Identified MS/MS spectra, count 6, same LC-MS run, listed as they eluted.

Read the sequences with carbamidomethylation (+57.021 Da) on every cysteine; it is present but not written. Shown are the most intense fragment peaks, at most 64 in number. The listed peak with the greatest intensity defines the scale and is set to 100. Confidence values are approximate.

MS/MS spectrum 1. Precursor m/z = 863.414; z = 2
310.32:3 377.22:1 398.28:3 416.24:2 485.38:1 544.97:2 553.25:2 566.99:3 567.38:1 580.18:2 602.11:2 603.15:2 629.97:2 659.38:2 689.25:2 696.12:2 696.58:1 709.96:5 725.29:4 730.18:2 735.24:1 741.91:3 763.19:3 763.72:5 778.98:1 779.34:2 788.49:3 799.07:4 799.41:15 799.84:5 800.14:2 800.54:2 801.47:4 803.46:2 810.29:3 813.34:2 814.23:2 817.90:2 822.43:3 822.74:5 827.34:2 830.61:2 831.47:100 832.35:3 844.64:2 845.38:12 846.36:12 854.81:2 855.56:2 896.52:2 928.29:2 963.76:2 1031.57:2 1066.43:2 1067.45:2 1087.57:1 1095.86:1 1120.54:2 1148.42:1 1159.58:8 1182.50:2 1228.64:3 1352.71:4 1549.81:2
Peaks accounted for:
- 310.32: y2
- 1066.43: y9
- 741.91: y13(2+)
- 1159.58: b10
- 398.28: b4-18
- 799.41: b7-17
- 1228.64: b11-18
- 788.49: a7
- 1067.45: y9 isotope
Suggested sequence: NETAPM(ox)RM(ox)PVSGIYK
Confidence in the match: 90%
Modifications: oxidation on M6 and oxidation on M8; Formula: C73H120N20O24S2; Protein: Tr-type G domain-containing protein (AB1Y20_019518, A0AB34JRC3); Protein's organism: Prymnesium parvum

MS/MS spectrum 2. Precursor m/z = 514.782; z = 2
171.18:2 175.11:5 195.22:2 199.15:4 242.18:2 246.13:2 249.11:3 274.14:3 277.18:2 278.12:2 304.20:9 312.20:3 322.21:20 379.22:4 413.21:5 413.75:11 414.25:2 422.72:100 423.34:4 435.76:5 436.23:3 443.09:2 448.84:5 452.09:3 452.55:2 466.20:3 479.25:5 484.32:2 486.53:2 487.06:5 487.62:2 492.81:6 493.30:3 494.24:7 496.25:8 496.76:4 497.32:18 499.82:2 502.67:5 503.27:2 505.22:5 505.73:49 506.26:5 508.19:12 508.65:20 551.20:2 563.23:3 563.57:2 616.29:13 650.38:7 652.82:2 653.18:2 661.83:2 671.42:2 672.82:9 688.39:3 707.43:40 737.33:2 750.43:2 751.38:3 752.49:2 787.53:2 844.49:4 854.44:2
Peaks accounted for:
- 175.11: y1
- 246.13: y2
- 650.38: y6
- 707.43: y7
- 844.49: y8
- 422.72: y8(2+)
- 479.25: y9(2+)
- 322.21: b3
- 379.22: b4
- 466.20: b5
- 854.44: b9
- 413.75: y8-18(2+)
- 304.20: b3-18
- 505.22: b6-18
- 505.73: parent-18(2+)
Suggested sequence: ALHGSGFLAR
Confidence in the match: 99%
Modifications: none; Formula: C46H73N15O12; Protein: Uncharacterized protein (AB1Y20_020885, A0AB34JUU1); Protein's organism: Prymnesium parvum

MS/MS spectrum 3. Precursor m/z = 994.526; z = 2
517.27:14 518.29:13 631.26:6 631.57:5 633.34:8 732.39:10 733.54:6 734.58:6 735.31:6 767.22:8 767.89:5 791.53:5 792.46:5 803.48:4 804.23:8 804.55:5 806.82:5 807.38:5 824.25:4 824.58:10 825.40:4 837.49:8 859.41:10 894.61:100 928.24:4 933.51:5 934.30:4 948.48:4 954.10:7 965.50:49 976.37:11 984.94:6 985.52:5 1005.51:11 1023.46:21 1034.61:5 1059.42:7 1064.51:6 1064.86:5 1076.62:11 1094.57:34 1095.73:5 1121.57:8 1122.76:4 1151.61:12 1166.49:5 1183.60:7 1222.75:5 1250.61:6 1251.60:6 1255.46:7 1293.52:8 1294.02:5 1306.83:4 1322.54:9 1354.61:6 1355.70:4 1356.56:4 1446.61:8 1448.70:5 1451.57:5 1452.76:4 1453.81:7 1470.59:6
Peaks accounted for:
- 894.61: y9
- 965.50: y10
- 1064.51: y11
- 1151.61: y12
- 1222.75: y13
- 1293.52: y14
- 859.41: y18(2+)
- 837.49: b9
- 1023.46: b11
- 1094.57: b12
- 948.48: y10-17
- 1005.51: b11-18
- 1076.62: b12-18
- 985.52: parent-18(2+)
- 1095.73: b12 isotope
Suggested sequence: AQAPAQQAASVAPPSVAQAPK
Confidence in the match: 90%
Modifications: none; Formula: C86H142N26O28; Protein: Bestrophin homolog (AB1Y20_003327, A0AB34JB94); Protein's organism: Prymnesium parvum

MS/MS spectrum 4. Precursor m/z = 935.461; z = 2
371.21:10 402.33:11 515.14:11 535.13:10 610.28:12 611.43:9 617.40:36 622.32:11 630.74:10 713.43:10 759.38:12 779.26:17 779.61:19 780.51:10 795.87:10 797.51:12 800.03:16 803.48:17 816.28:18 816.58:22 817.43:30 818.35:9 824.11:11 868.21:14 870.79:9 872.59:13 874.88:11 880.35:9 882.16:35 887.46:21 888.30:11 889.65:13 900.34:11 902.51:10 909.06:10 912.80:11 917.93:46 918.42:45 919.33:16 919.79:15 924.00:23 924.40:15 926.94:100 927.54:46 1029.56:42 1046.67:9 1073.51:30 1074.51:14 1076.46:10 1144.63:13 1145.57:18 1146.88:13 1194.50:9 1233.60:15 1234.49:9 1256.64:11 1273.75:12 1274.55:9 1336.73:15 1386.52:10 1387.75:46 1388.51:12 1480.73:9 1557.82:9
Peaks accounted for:
- 535.13: y5
- 622.32: y6
- 759.38: y7
- 816.58: y8
- 887.46: y9
- 1073.51: y10
- 1144.63: y11
- 1386.52: y13
- 797.51: b8
- 779.26: b8-18 or y15(2+)
- 926.94: parent-18(2+)
- 888.30: y9 isotope
- 1074.51: y10 isotope
Suggested sequence: EAIAVNQAWAGHSGSPFK
Confidence in the match: 99%
Modifications: none; Formula: C84H124N24O25; Protein: Alpha-galactosidase (AB1Y20_018507, A0AB34JQ36); Protein's organism: Prymnesium parvum

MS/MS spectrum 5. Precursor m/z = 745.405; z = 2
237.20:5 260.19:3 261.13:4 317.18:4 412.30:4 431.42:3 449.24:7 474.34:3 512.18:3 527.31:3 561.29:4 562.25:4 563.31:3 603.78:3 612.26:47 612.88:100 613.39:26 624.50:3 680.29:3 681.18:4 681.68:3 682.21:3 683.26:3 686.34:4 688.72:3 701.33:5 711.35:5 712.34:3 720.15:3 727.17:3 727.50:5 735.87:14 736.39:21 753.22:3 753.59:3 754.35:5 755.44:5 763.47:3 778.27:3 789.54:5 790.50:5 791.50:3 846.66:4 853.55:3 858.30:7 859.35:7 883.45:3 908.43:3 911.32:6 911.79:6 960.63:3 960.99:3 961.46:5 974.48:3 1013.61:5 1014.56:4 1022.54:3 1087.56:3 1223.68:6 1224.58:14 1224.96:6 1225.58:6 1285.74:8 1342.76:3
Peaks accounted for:
- 260.19: y2
- 474.34: y4
- 789.54: y7
- 846.66: y8
- 974.48: y9
- 701.33: b7
- 736.39: parent-18(2+)
Suggested sequence: LAEDSQGTTLLTIK
Confidence in the match: 90%
Modifications: none; Formula: C64H112N16O24; Protein: Uncharacterized protein (AB1Y20_012737, A0AB34ILH2); Protein's organism: Prymnesium parvum

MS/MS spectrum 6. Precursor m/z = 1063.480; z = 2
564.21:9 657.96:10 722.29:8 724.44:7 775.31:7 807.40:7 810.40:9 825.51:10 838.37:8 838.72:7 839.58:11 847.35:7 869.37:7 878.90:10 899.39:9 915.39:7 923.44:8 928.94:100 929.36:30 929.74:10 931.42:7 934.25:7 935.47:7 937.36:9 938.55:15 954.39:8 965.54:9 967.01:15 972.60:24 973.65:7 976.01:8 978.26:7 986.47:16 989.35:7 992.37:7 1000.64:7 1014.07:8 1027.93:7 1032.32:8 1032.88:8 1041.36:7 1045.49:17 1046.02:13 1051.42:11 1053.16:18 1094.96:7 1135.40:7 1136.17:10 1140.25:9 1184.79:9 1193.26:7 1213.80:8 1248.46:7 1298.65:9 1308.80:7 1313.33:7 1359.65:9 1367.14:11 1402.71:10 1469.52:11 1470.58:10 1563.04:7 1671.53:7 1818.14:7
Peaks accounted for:
- 564.21: y6
- 724.44: y7
- 825.51: y8
- 972.60: y9
- 1135.40: y10
- 1298.65: y11
- 1469.52: y13
- 978.26: y18(2+)
- 1402.71: b13
- 807.40: y8-18
- 954.39: y9-18
- 810.40: b9-18
- 1470.58: y13 isotope
Suggested sequence: NGIGIAMGNYYFTCATTGSK
Confidence in the match: 90%
Modifications: only the fixed ones; Formula: C92H140N24O30S2

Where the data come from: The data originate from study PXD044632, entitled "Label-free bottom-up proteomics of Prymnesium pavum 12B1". The origin of the sample is Prymnesium parvum. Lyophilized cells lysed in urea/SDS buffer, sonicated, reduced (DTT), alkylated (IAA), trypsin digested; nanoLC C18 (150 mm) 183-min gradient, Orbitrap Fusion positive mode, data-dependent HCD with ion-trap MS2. Conditions of this sample: strain: 12B1; material: lyophilized cell pellet; extract: tryptic peptides (urea/SDS lysate). The peptides come from proteins digested with trypsin. Mass spectrometer: Orbitrap Fusion. Fragmentation method: CID. The fragment scans are low resolution (about ±0.5 m/z).